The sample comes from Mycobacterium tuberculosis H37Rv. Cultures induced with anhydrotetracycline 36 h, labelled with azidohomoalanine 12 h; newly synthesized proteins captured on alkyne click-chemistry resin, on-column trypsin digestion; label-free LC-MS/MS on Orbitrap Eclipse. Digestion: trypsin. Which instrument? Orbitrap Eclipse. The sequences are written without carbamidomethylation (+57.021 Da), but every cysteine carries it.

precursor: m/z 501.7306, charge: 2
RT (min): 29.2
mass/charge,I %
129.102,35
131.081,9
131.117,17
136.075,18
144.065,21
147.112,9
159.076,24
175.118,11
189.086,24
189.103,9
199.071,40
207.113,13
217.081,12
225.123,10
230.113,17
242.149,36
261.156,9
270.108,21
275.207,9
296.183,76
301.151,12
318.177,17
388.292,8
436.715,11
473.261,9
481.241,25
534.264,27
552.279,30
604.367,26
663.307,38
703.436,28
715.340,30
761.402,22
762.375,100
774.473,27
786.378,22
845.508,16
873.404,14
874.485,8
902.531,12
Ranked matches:
#1 DTAYAYGNK (near certain, 99%)
Bonds covered: 7 of 8; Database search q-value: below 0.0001; Species: Mycobacterium tuberculosis
Ions assigned:
y1-18: 129.102
imm Y: 136.075
y1: 147.112
a2: 189.086
b2-18: 199.071
b2: 217.081
y2: 261.156
b3-18: 270.108
y3-17: 301.151
y3: 318.177
y4: 481.241
y5: 552.279
y6: 715.340
y7: 786.378
Further peaks fit a co-eluting peptide: TGAAVTDIKK, 2+, precursor 502.29. Ions: b2 159.076, b3 230.113, y2 275.207, y3 388.292, y5 604.367, y6 703.436, y7 774.473, y8 845.508, y9 902.531